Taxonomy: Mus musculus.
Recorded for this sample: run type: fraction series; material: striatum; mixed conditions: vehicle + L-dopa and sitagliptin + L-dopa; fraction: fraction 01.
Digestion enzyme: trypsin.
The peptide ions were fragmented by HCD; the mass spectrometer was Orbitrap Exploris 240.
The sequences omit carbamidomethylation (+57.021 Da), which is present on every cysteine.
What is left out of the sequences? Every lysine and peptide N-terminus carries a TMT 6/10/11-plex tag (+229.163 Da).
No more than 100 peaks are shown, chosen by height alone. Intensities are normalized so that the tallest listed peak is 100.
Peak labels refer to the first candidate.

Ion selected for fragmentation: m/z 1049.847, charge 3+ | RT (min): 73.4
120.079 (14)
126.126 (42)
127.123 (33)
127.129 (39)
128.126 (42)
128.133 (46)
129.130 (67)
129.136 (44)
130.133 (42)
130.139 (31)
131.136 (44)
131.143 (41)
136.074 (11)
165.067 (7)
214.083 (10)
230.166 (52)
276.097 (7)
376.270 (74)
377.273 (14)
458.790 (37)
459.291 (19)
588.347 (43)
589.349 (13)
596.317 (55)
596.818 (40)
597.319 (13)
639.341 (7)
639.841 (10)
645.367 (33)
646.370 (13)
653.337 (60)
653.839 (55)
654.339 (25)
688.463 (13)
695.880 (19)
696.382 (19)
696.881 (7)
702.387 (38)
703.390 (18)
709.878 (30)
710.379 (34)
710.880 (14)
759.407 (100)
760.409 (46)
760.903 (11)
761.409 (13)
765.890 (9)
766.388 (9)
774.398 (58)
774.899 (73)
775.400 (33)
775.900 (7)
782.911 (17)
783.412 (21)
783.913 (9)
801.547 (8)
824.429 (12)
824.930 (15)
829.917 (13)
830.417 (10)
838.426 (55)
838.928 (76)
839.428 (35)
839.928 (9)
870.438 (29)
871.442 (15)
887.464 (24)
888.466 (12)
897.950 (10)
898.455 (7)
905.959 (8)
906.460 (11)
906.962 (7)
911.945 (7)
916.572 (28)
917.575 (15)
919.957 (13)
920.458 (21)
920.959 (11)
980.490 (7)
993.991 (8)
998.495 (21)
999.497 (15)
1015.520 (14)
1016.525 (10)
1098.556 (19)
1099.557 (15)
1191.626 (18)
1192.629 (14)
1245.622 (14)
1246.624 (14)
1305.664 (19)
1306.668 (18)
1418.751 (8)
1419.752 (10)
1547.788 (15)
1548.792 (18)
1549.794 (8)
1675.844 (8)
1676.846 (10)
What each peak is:
376.270,y1 +K
588.347,y3 +PD
645.367,y4 +G
702.387,y5 +G
759.407,y6 +G
887.464,y7 +Q
1015.520,y8 +Q
688.463,b2 +TK
801.547,b3 +I
916.572,b4 +D
458.790,b4^2
1191.626,b6 +CD
596.317,b6^2
1305.664,b7 +N
653.337,b7^2
1418.751,b8 +L
709.878,b8^2
1547.788,b9 +E
774.398,b9^2
1675.844,b10 +Q
838.426,b10^2
919.957,b11^2 +Y
870.438,y7-17
998.495,y8-17
1098.556,y9-64
1245.622,y10-64
765.890,b9-17^2
829.917,b10-17^2
276.097,internal-M[Oxidation]Q
120.079,F immonium
136.074,Y immonium
230.166,cleaved tag
126.126,reporter
127.123,reporter
127.129,reporter
128.126,reporter
128.133,reporter
129.130,reporter
129.136,reporter
130.133,reporter
130.139,reporter
131.136,reporter
131.143,reporter
377.273,y1 M+1
459.291,b4^2 M+1
589.349,y3 M+1
596.818,b6^2 M+1
597.319,b6^2 M+2
646.370,y4 M+1
653.839,b7^2 M+1
654.339,b7^2 M+2
703.390,y5 M+1
710.379,b8^2 M+1
710.880,b8^2 M+2
760.409,y6 M+1
761.409,y6 M+2
766.388,b9-17^2 M+1
774.899,b9^2 M+1
775.400,b9^2 M+2
775.900,b9^2 M+3
830.417,b10-17^2 M+1
838.928,b10^2 M+1
839.428,b10^2 M+2
839.928,b10^2 M+3
871.442,y7-17 M+1
888.466,y7 M+1
917.575,b4 M+1
920.458,b11^2 M+1
920.959,b11^2 M+2
999.497,y8-17 M+1
1016.525,y8 M+1
1099.557,y9-64 M+1
1192.629,b6 M+1
1246.624,y10-64 M+1
1306.668,b7 M+1
1419.752,b8 M+1
1548.792,b9 M+1
1549.794,b9 M+2
1676.846,b10 M+1
Candidate: TKIDCDNLEQYFM[Oxidation]QQGGGPDK, 0.99
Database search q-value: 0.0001 | Organism: Mus musculus